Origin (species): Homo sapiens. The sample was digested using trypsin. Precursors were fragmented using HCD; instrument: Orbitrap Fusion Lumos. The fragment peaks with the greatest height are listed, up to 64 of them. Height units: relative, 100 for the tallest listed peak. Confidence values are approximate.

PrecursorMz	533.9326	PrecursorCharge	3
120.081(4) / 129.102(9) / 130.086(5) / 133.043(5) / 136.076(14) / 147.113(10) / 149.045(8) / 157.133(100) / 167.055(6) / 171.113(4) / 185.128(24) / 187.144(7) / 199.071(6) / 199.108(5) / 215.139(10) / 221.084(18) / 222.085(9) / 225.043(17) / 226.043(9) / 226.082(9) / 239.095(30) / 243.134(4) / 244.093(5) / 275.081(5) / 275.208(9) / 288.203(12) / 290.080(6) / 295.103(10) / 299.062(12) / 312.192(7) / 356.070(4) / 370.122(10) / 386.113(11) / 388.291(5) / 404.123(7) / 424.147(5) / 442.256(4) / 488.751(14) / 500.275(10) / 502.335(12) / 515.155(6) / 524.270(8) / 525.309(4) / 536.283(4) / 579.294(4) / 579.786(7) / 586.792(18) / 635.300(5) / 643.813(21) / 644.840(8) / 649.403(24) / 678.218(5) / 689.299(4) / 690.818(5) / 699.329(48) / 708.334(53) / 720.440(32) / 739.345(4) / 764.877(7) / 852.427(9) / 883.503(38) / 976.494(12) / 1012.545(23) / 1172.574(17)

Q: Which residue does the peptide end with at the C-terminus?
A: Lysine, symbol K.

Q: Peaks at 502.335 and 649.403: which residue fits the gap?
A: The difference is 147.068, which corresponds to phenylalanine (F), residue mass 147.068.

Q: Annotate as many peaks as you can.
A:
  120.081 Imm-F
  129.102 y1-H2O
  130.086 y1-NH3
  133.043 Imm-C(cam)
  136.076 Imm-Y
  147.113 y1
  157.133 a2
  185.128 b2
  215.139 int IE-CO
  226.082 int EN-H2O
  243.134 int IE
  244.093 int EN
  275.081 int NC[+57.0215]
  275.208 y2
  290.080 int C[+57.0215]E
  386.113 int ENC[+57.0215]-H2O
  388.291 y3
  404.123 int ENC[+57.0215]
  442.256 y7(2+)
  502.335 y4
  586.792 y9(2+)
  635.300 y10-NH3(2+)
  643.813 y10(2+)
  649.403 y5
  699.329 y11-H2O(2+)
  708.334 y11(2+)
  720.440 y6
  764.877 y12(2+)
  883.503 y7
  1012.545 y8
  1172.574 y9

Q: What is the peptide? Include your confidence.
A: AIENC[+57.0215]EYAFNLKK - 99%

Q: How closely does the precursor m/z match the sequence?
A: Error -0.2 ppm vs. calculated m/z 533.9327.

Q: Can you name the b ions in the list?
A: b2.

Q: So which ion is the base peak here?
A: You are looking at a2 at m/z 157.133, which corresponds to the first 2 residues (AI), charge 1+, minus CO.